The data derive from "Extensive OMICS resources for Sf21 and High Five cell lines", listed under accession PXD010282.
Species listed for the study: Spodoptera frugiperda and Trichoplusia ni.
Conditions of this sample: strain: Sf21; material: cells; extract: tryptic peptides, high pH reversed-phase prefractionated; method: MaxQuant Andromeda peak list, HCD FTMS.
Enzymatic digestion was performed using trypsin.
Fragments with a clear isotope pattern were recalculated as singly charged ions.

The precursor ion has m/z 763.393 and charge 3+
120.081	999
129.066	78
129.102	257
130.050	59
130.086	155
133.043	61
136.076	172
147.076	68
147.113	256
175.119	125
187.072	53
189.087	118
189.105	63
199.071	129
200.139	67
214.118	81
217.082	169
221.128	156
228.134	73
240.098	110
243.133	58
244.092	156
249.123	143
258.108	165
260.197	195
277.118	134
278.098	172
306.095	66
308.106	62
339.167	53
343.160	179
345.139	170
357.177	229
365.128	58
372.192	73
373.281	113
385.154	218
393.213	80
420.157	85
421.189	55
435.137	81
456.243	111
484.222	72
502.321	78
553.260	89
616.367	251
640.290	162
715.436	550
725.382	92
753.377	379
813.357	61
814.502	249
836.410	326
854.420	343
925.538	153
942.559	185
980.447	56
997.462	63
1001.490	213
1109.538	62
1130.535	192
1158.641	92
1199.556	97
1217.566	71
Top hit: KGFC(cam)FITFESEQVVNELLK
Reliability: high
Modifications: carbamidomethylation on C4; Matched intensity: 82%; Bonds covered: 14 of 18
Fragment ions:
120.081	999 imm(F)
129.066	78 ?
129.102	257 y1-H2O
130.050	59 ?
130.086	155 y1-NH3
133.043	61 imm(C(cam))
136.076	172 ?
147.076	68 ?
147.113	256 y1
175.119	125 ?
187.072	53 ?
189.087	118 int. ES-CO
189.105	63 ?
199.071	129 int. ES-H2O
200.139	67 int. QV-CO
214.118	81 int. VN
217.082	169 int. ES
221.128	156 int. TF-CO
228.134	73 int. QV
240.098	110 int. EQ-H2O
243.133	58 int. EL
244.092	156 int. NE
249.123	143 int. TF
258.108	165 int. EQ
260.197	195 y2
277.118	134 int. FE
278.098	172 ?
306.095	66 ?
308.106	62 int. FC(cam)
339.167	53 int. EQV-H2O
343.160	179 int. VNE
345.139	170 int. SEQ
357.177	229 int. EQV
365.128	58 int. GFC(cam)
372.192	73 ?
373.281	113 y3
385.154	218 ?
393.213	80 ?
420.157	85 ?
421.189	55 int. C(cam)FI
435.137	81 ?
456.243	111 int. EQVV
484.222	72 ?
502.321	78 y4
553.260	89 ?
616.367	251 y5
640.290	162 b5
715.436	550 y6
725.382	92 a6
753.377	379 b6
813.357	61 ?
814.502	249 y7
836.410	326 b7-H2O
854.420	343 b7
925.538	153 y8-NH3
942.559	185 y8
980.447	56 ?
997.462	63 ?
1001.490	213 b8
1109.538	62 ?
1130.535	192 b9
1158.641	92 y10
1199.556	97 b10-H2O
1217.566	71 b10